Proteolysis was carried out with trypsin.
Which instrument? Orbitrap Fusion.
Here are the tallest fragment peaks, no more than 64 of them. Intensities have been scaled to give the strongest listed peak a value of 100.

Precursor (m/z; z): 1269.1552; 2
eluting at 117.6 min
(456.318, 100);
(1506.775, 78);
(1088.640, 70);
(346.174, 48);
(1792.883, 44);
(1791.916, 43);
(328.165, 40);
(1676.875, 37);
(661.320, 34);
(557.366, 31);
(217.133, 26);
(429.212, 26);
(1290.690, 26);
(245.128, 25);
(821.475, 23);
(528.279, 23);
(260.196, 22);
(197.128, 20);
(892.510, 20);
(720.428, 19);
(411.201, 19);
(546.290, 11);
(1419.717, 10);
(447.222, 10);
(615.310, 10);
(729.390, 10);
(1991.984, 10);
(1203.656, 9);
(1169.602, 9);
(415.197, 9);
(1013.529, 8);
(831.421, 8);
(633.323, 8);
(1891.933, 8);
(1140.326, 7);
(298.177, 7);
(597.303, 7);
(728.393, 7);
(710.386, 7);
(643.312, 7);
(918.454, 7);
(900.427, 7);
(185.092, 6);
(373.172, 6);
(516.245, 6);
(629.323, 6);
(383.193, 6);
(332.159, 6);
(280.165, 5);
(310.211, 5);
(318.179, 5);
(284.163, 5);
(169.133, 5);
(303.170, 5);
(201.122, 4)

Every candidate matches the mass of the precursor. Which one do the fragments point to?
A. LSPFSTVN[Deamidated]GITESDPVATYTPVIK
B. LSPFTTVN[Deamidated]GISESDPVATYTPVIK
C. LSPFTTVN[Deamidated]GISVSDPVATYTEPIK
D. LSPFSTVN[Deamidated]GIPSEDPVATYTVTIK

B; LSPFTTVN[Deamidated]GISESDPVATYTPVIK.

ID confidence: 0.99
Peak labels:
  169.13 int(PV-CO)
  185.09 int(SP)
  197.13 int(PV)
  201.12 b2
  217.13 int(PF-CO)
  245.13 int(PF)
  260.20 y2
  280.17 b3-H2O
  298.18 b3
  310.21 int(PVI)
  328.17 int(PFT-H2O)
  332.16 int(SPF)
  346.17 int(PFT)
  373.17 int(TVN[Deamidated]G)
  383.19 int(DPVA)
  447.22 int(PFTT)
  456.32 y4
  528.28 b5-H2O
  546.29 b5
  557.37 y5
  629.32 b6-H2O
  633.32 int(PVATYT)
  661.32 int(PFTTVN[Deamidated])
  720.43 y6
  728.39 b7-H2O
  821.48 y7
  892.51 y8
  918.45 b9
  1013.53 b10-H2O
  1088.64 y10
  1203.66 y11
  1290.69 y12
  1419.72 y13
  1506.78 y14
  1676.88 y16
  1791.92 y17
  1991.98 y19